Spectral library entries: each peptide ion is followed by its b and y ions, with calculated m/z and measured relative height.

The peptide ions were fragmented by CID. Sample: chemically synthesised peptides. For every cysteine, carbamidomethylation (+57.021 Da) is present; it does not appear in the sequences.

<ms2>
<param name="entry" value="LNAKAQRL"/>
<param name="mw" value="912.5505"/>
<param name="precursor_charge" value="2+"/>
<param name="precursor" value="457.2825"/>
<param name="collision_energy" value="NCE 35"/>
<mass_to_charge>228.134 288.203 299.171 308.200 313.685 343.719 391.735 400.741 416.262 427.266 487.299 498.303 615.394 626.362 686.431 782.463 800.474</mass_to_charge>
<rel>22 5 12 3 2 36 37 100 17 9 62 6 25 1 33 2 2</rel>
<label>"b(2)" "y(2)" "b(3)" "y(5)++" "b(6)++" "y(6)++" "b(7)++" "y(7)++" "y(3)" "b(4)" "y(4)" "b(5)" "y(5)" "b(6)" "y(6)" "b(7)" "y(7)"</label>
</ms2>

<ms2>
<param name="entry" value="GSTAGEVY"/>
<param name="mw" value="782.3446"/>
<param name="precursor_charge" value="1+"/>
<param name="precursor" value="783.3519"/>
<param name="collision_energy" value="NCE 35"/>
<mass_to_charge>281.150 374.167 410.192 467.214 503.210 538.251 602.278 639.298</mass_to_charge>
<rel>3 2 2 31 24 7 100 7</rel>
<label>"y(2)" "b(5)" "y(3)" "y(4)" "b(6)" "y(5)" "b(7)" "y(6)"</label>
</ms2>

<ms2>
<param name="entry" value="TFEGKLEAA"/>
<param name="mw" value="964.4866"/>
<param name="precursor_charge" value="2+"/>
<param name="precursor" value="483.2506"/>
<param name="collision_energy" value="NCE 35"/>
<mass_to_charge>161.092 249.123 338.687 359.193 378.166 403.219 435.187 438.727 531.314 563.282 588.335 676.366 717.378 805.409 876.446</mass_to_charge>
<rel>8 45 1 1 6 6 4 76 2 5 31 4 100 26 12</rel>
<label>"y(2)" "b(2)" "b(6)++" "y(7)++" "b(3)" "y(4)" "b(4)" "b(8)++" "y(5)" "b(5)" "y(6)" "b(6)" "y(7)" "b(7)" "b(8)"</label>
</ms2>

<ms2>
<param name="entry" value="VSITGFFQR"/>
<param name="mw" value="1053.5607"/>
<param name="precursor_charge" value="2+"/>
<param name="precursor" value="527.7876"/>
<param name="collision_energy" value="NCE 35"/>
<mass_to_charge>175.119 187.108 300.192 303.178 378.195 401.239 434.737 450.246 458.261 478.253 597.314 605.329 654.336 752.398 755.383 868.468 880.456 955.500</mass_to_charge>
<rel>5 12 4 9 3 35 70 26 5 7 26 4 94 2 100 35 5 10</rel>
<label>"y(1)" "b(2)" "b(3)" "y(2)" "y(6)++" "b(4)" "y(7)++" "y(3)" "b(5)" "y(8)++" "y(4)" "b(6)" "y(5)" "b(7)" "y(6)" "y(7)" "b(8)" "y(8)"</label>
</ms2>

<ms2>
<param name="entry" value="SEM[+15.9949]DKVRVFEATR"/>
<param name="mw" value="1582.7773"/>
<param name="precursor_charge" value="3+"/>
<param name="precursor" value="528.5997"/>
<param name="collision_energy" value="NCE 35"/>
<mass_to_charge>175.119 217.082 312.161 347.204 364.117 431.708 439.746 476.246 479.144 481.242 489.280 553.327 607.239 610.841 619.298 623.315 654.816 684.359 705.340 706.308 722.383 748.880</mass_to_charge>
<rel>3 16 1 14 2 12 28 13 16 6 66 100 2 43 3 14 4 65 4 4 10 3</rel>
<label>"y(1)" "b(2)" "y(5)++" "y(3)" "b(3)" "b(7)++" "y(7)++" "y(4)" "b(4)" "b(8)++" "y(8)++" "y(9)++" "b(5)" "y(10)++" "b(10)++" "y(5)" "b(11)++" "y(11)++" "b(12)++" "b(6)" "y(6)" "y(12)++"</label>
</ms2>

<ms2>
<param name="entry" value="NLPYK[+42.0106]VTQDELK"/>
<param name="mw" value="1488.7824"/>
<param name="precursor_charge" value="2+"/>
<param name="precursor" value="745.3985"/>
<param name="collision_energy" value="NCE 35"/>
<mass_to_charge>504.266 632.325 658.356 688.377 733.373 757.424 832.441 986.531 1002.547 1101.557 1230.600 1262.663 1343.684</mass_to_charge>
<rel>2 100 2 3 8 3 5 1 2 1 1 19 2</rel>
<label>"y(4)" "y(5)" "b(5)" "y(11)++" "y(6)" "b(6)" "y(7)" "b(8)" "y(8)" "b(9)" "b(10)" "y(10)" "b(11)"</label>
</ms2>

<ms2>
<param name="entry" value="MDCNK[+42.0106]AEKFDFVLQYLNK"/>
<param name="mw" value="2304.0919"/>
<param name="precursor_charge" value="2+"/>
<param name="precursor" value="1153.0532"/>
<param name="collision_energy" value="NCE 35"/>
<mass_to_charge>374.240 521.148 537.303 583.752 665.362 691.254 714.800 762.291 764.334 772.411 778.446 807.930 877.514 884.905 891.333 892.983 950.004 966.437 1019.428 1022.979 1024.583 1030.020 1080.000 1087.533 1139.609 1166.497 1281.524 1286.678 1414.773 1428.592 1527.661 1543.816 1614.853 1640.745 1768.803 1784.958 1931.867</mass_to_charge>
<rel>4 3 14 2 9 8 1 9 7 2 22 2 7 3 11 8 4 12 6 11 32 100 6 5 16 7 33 20 21 8 18 16 14 11 14 1 6</rel>
<label>"y(3)" "b(4)" "y(4)" "b(9)++" "y(5)" "b(5)" "b(11)++" "b(6)" "b(12)++" "y(12)++" "y(6)" "y(13)++" "y(7)" "b(14)++" "b(7)" "y(14)++" "y(15)++" "b(15)++" "b(8)" "b(16)++" "y(8)" "y(16)++" "b(17)++" "y(17)++" "y(9)" "b(9)" "b(10)" "y(10)" "y(11)" "b(11)" "b(12)" "y(12)" "y(13)" "b(13)" "b(14)" "y(14)" "b(15)"</label>
</ms2>

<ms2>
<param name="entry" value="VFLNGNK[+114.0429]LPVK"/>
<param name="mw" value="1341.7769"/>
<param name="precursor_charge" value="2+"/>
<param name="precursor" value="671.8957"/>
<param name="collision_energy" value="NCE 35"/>
<mass_to_charge>246.181 247.144 343.234 360.228 406.753 435.264 444.240 456.318 474.271 492.285 500.782 531.293 548.827 598.843 622.362 645.336 698.456 812.499 869.520 887.473 983.563 1000.557 1096.647 1097.610 1196.679</mass_to_charge>
<rel>3 28 98 12 2 4 2 40 9 17 2 15 100 2 42 11 20 21 52 20 86 77 28 10 17</rel>
<label>"y(2)" "b(2)" "y(3)" "b(3)" "y(6)++" "y(7)++" "b(7)++" "y(4)" "b(4)" "y(8)++" "b(8)++" "b(5)" "y(9)++" "b(10)++" "y(10)++" "b(6)" "y(5)" "y(6)" "y(7)" "b(7)" "y(8)" "b(8)" "y(9)" "b(9)" "b(10)"</label>
</ms2>

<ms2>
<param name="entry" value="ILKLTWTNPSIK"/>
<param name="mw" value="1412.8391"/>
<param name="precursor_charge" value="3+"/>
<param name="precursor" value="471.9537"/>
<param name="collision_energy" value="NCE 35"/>
<mass_to_charge>147.113 222.644 227.175 260.197 279.666 285.205 330.190 347.229 355.270 378.244 423.229 428.768 444.282 485.790 530.295 558.325 569.402 577.832 594.343 634.374 650.885 659.372 755.481 845.452 856.529 970.572 1059.583</mass_to_charge>
<rel>2 4 15 2 4 2 7 2 8 17 15 7 54 8 6 30 9 4 100 32 56 26 8 3 3 1 1</rel>
<label>"y(1)" "y(4)++" "b(2)" "y(2)" "y(5)++" "b(5)++" "y(6)++" "y(3)" "b(3)" "b(6)++" "y(7)++" "b(7)++" "y(4)" "b(8)++" "y(9)++" "y(5)" "b(5)" "b(10)++" "y(10)++" "b(11)++" "y(11)++" "y(6)" "b(6)" "y(7)" "b(7)" "b(8)" "y(9)"</label>
</ms2>

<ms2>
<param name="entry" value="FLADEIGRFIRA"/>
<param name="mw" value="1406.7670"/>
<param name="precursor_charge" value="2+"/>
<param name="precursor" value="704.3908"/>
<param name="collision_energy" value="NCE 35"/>
<mass_to_charge>246.156 261.160 332.197 359.240 360.219 416.761 447.224 481.283 506.309 525.274 538.796 574.315 576.266 581.816 630.857 659.867 662.410 689.350 719.431 746.372 832.515 902.473 961.558 1049.542 1076.585 1147.622 1162.625</mass_to_charge>
<rel>3 8 2 3 3 29 2 100 15 3 11 15 8 12 14 50 5 20 3 1 7 11 3 8 2 5 11</rel>
<label>"y(2)" "b(2)" "b(3)" "y(3)" "y(6)++" "y(7)++" "b(4)" "y(8)++" "y(4)" "b(9)++" "y(9)++" "y(10)++" "b(5)" "b(10)++" "y(11)++" "b(11)++" "y(5)" "b(6)" "y(6)" "b(7)" "y(7)" "b(8)" "y(8)" "b(9)" "y(9)" "y(10)" "b(10)"</label>
</ms2>

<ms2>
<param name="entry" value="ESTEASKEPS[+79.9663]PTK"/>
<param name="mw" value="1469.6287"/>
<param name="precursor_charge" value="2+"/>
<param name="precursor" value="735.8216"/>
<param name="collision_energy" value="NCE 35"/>
<mass_to_charge>345.213 447.172 512.212 512.739 518.209 563.719 577.260 605.241 609.264 612.245 627.784 662.769 671.300 862.379 866.402 953.434 959.432 1024.471 1153.514 1254.561 1324.530</mass_to_charge>
<rel>24 4 17 8 3 1 9 6 100 3 17 8 13 71 17 21 2 17 2 2 3</rel>
<label>"y(3)" "b(4)" "y(4)" "y(9)++" "b(5)" "b(10)++" "y(10)++" "b(6)" "y(5)" "b(11)++" "y(11)++" "b(12)++" "y(12)++" "b(8)" "y(7)" "y(8)" "b(9)" "y(9)" "y(10)" "y(11)" "b(12)"</label>
</ms2>